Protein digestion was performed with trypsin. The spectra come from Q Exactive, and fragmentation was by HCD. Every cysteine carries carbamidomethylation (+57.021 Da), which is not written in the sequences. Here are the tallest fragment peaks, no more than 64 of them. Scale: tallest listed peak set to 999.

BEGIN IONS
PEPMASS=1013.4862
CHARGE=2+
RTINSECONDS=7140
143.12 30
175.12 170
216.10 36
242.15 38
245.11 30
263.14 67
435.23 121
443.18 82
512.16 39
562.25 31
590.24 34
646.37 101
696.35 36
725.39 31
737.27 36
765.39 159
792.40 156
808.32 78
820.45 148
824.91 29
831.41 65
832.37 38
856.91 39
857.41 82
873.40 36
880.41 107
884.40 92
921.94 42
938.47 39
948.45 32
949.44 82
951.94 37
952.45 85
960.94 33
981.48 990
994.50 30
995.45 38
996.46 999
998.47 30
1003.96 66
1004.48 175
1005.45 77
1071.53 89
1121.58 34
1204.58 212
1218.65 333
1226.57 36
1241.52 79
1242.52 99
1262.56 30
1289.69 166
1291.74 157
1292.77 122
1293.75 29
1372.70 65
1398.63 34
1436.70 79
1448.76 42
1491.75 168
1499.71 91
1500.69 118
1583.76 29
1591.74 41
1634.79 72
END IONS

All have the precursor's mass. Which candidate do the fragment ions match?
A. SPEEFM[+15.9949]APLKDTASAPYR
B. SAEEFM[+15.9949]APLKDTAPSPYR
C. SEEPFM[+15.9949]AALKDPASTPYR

Answer: A
For the b and y ions, the match counts are 16 for A, 3 for B and 12 for C.

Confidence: 99%
Fragment ions: 175.12 y_1, 435.23 y_3, 443.18 b_4, 562.25 a_5, 590.24 b_5, 737.27 b_6, 765.39 y_7, 792.40 y_14^2, 808.32 b_7, 856.91 y_15^2, 880.41 y_8, 981.48 precursor-CH4SO^2, 1004.48 precursor-H2O^2, 1121.58 y_10, 1218.65 y_11, 1289.69 y_12, 1436.70 y_13, 1583.76 y_14, 1591.74 b_15